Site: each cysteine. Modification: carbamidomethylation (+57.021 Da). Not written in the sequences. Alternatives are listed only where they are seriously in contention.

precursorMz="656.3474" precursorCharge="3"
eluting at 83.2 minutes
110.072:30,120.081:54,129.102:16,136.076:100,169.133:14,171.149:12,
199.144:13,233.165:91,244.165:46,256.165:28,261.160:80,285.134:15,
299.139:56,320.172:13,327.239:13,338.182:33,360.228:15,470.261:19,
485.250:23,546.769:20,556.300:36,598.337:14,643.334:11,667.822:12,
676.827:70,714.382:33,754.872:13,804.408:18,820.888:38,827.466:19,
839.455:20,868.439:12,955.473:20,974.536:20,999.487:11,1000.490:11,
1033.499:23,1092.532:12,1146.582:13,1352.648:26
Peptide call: FLVVGVPYHSSYLEGATK (confidence 0.90)
Molecular formula: C93H139N21O26
Theoretical neutral mass: 1966.0200 Da
Mass error: +0.2 ppm
Source protein: Fatty acid synthase complex subunit beta (A0A0F7SU12)
Location: 454-471
Measured neutral mass: 1966.020 Da
Order taken from the database: F1-L2, G5-V6, P7-Y8, S11-K18
Marked peaks: {"immonium H": 110.07, "immonium F": 120.08, "y1-18": 129.10, "immonium Y": 136.08, "int(VV-28)": 171.15, "int(VV)": 199.14, "a2": 233.17, "int(VVG)": 256.17, "b2": 261.16, "b3": 360.23, "y10^2": 546.77, "y12-18^2": 667.82, "y12^2": 676.83, "y14^2": 754.87, "y15^2": 804.41, "y8": 868.44, "y9": 955.47, "y10": 1092.53, "y12": 1352.65}

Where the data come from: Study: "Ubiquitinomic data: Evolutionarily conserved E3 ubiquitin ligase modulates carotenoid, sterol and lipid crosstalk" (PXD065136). The sample was obtained from Phaffia rhodozyma. Experimental condition: strain: CBS 6938; material: cells; time: 12 h culture; extract: K-ε-GG ubiquitin remnant peptide enrichment. enzyme=trypsin. Note that the data were acquired on Q Exactive HF-X with HCD fragmentation.